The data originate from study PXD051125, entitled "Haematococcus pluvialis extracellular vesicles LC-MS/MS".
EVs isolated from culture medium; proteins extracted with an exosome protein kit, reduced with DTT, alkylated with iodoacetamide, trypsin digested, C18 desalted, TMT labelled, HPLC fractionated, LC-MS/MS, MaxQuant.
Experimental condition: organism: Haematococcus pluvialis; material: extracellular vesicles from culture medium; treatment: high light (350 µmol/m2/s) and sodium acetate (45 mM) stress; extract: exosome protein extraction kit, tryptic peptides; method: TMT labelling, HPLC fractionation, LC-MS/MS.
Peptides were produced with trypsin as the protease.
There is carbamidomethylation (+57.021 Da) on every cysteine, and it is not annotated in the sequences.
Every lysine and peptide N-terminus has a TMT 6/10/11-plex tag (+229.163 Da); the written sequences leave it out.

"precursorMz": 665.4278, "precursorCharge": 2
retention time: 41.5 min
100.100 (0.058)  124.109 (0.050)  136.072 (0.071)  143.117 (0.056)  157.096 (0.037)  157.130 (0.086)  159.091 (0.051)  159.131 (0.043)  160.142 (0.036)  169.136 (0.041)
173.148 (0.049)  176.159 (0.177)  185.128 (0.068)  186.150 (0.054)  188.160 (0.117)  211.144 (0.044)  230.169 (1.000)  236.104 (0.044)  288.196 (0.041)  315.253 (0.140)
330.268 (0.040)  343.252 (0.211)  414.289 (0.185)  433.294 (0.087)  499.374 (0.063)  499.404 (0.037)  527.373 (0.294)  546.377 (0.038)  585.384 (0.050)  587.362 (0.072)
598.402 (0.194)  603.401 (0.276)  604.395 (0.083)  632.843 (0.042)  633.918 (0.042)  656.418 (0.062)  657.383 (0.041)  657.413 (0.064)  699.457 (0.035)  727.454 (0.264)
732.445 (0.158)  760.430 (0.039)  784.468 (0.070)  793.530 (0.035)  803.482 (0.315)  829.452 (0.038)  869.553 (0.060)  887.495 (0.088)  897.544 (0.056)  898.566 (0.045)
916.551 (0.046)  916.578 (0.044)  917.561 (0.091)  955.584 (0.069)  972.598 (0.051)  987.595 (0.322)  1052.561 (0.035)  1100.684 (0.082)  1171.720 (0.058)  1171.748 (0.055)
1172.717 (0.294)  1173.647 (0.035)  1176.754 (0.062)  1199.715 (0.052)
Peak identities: 433.29 (y2 +GK), 546.38 (y3 +L), 603.40 (y4 +G), 732.45 (y5 +E), 803.48 (y6 +A), 916.58 (y7 +L), 987.60 (y8 +A), 343.25 (b1 +I), 414.29 (b2 +A), 527.37 (b3 +L), 598.40 (b4 +A), 727.45 (b5 +E), 784.47 (b6 +G), 897.54 (b7 +L), 898.57 (y7-H2O), 315.25 (a1), 499.37 (a3), 699.46 (a5), 656.42 (precursor-H2O^2), 185.13 (internal AL), 230.17 (cleaved tag)
Rank 1: IALAEGLGK - 0.99
PTMs: only the fixed ones | Molecular formula: C55[13C]8H110N12[15N]2O16 | Intensity explained: 59% | Bond coverage: 7 of 8 | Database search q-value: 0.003 | Cleavage: one end was not made by the enzyme | Stretches of unproven order: G8-K9